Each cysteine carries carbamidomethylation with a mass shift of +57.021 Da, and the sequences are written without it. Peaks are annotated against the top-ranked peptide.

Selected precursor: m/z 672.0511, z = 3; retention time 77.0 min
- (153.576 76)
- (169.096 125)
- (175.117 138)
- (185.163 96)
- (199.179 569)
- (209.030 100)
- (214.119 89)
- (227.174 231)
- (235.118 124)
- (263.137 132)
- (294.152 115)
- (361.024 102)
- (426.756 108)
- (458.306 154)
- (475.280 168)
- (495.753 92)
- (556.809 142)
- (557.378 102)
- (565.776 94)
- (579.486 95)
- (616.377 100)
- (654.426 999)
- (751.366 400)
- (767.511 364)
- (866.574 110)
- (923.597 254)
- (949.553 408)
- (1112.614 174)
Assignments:
mz,ion
175.117,y1
458.306,y4
557.378,y5
654.426,y6
767.511,y7
866.574,y8
923.597,y9
294.152,b3
751.366,b8
495.753,b11++
565.776,b13-H2O++
169.096,internal PA
199.179,internal LI-CO
227.174,internal LI
Putative peptide: VGHAGTLDPAATGVLPVLIGR, 0.99
Modified residues: none
Elemental formula: C90H152N26O26
Explained intensity: 66%
Backbone bonds with an ion: 10 of 20
Protein match: tRNA pseudouridine synthase B (truB, A0A0K2GIZ8)
Residues: 51-71
Species: Nitrospira moscoviensis
Observed mass: 2013.131 Da

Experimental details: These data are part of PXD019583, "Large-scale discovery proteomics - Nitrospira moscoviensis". Sample: Nitrospira moscoviensis. Sample conditions: run type: fraction series; strain: M-1; genome: NZ_CP011801.1; material: cells; medium: NOB mineral salts medium with nitrite; setting: membrane bioreactor, steady state; extract: soluble protein fraction, high pH reversed-phase fractionated; fraction: high pH fraction 7. Proteins were digested with trypsin. Mass spectrometer used: Q Exactive.